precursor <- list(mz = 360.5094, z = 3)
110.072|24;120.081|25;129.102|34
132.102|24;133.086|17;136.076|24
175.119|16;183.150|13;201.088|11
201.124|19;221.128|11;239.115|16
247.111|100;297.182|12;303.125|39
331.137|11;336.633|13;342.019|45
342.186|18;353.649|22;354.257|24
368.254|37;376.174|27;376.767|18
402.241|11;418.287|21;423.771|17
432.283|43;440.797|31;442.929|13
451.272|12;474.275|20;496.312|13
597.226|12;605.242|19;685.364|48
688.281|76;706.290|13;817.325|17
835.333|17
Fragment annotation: 132.102 is y(1), 239.115 is b(2), 376.174 is b(3), 605.242 is b(5), 303.125 is b(5) 2+, 706.290 is b(6), 353.649 is b(6) 2+, 835.333 is b(7), 688.281 is b(6)-H2O, 817.325 is b(7)-H2O, 110.072 is imm. H
Best hit: THHNDTELI (confidence 99%)
Mods: none | Precursor mass error: +1.9 ppm | Explained intensity: 30% | Bonds covered: 6 of 8 | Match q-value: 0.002 | Stretches of unproven order: T1-H2, N4-D5

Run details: The sample comes from Homo sapiens. Experimental condition: material: primary tumor tissue (colon); clinical group: colorectal adenocarcinoma; extract: HLA class I peptides (W6/32 immunoprecipitation). Note that the peptides were measured with no protease digestion. The instrument was Orbitrap Ascend.